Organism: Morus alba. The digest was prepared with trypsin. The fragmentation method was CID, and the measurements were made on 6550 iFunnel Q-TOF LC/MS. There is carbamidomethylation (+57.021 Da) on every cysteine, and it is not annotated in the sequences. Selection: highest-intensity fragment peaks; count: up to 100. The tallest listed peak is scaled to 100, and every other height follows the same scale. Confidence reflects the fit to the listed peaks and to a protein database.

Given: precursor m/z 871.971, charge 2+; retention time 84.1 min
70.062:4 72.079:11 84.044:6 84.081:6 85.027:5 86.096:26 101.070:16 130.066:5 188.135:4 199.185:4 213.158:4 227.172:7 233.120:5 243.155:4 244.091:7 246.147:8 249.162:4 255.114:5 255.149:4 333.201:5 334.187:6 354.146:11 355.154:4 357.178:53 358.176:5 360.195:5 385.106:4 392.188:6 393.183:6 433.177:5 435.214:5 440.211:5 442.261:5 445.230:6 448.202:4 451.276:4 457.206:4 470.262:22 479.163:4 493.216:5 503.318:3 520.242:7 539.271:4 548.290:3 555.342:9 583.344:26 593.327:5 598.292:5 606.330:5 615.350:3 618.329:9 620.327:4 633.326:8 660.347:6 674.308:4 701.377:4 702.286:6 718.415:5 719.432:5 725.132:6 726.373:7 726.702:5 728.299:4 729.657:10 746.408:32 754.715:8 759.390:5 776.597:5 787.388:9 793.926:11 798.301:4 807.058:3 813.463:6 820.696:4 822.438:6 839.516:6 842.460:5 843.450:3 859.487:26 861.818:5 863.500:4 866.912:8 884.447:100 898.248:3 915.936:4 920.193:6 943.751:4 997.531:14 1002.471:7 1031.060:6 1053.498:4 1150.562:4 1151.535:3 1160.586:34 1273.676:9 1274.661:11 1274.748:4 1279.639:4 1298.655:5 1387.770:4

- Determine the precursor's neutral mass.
  1741.927 Da, from (m/z − 1.00728) × 2.

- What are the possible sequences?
  - LDQLIYIPLPDEASR, firm, 99%

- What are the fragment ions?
  * 70.062 = imm P
* 84.044 = imm E-H2O
* 86.096 = imm L/I
* 101.070 = imm Q
* 244.091 = int. DQ
* 357.178 = b3
* 470.262 = b4
* 583.344 = b5
* 674.308 = y6
* 718.415 = a6
* 746.408 = b6
* 787.388 = y7
* 842.460 = b7-NH3
* 859.487 = b7
* 884.447 = y8
* 997.531 = y9
* 1160.586 = y10
* 1273.676 = y11

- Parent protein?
  Cell division cycle protein 48-like protein (L484_014570, W9RIC2, Morus notabilis), residues 652 to 666.

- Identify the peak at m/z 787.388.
  The peak at m/z 787.388 is assigned to y7, which represents the last 7 residues (LPDEASR), charge 1+.

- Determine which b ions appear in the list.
  b3, b4, b5, b6 and b7.

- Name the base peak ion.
  The ion at m/z 884.447 is y8, corresponding to the last 8 residues (PLPDEASR), charge 1+.